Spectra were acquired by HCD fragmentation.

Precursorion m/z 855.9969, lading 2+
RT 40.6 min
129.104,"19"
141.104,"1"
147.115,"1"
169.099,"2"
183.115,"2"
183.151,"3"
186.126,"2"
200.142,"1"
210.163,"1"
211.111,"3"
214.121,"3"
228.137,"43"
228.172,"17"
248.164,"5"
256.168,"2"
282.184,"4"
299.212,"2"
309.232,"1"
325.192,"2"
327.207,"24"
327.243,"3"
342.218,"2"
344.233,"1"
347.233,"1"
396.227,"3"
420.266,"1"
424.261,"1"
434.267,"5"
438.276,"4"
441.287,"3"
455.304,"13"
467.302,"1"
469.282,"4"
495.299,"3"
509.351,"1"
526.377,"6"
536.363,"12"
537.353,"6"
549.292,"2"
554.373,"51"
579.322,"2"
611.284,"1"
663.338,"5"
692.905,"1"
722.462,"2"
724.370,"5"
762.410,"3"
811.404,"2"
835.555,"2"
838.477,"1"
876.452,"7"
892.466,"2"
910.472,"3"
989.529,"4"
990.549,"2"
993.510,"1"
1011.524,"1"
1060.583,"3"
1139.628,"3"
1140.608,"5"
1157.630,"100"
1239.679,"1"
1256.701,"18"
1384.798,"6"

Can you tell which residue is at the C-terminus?
Lysine, symbol K.

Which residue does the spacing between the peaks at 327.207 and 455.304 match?
Gap of 128.097 observed, consistent with residue mass 128.095 for lysine (K).

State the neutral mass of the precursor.
(m/z − 1.00728) × 2 = 1709.979 Da.

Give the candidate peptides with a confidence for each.
(+43.01)-GILKVPAINVNDSVTK
How sure: 99%
Runners-up: none

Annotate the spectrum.
mz,ion
147.115,y(1)
248.164,y(2)
347.233,y(3)
434.267,y(4)
549.292,y(5)
663.338,y(6)
762.410,y(7)
876.452,y(8)
1060.583,y(10)
1157.630,y(11)
579.322,y(11) 2+
1256.701,y(12)
1384.798,y(13)
692.905,y(13) 2+
214.121,b(2)
327.207,b(3)
455.304,b(4)
554.373,b(5)
722.462,b(7)
835.555,b(8)
129.104,y(1)-H2O
1139.628,y(11)-H2O
1140.608,y(11)-NH3
1239.679,y(12)-NH3
438.276,b(4)-NH3
536.363,b(5)-H2O
186.126,a(2)
299.212,a(3)
526.377,a(5)
141.104,PA-CO internal
169.099,PA internal
200.142,IN-CO internal
228.137,IN internal
228.172,KV internal
282.184,PAI internal
396.227,PAIN internal
495.299,PAINV internal

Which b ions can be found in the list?
b2, b3, b4, b5, b7 and b8.

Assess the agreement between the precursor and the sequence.
We calculate m/z 855.9911, so the error is +6.8 ppm.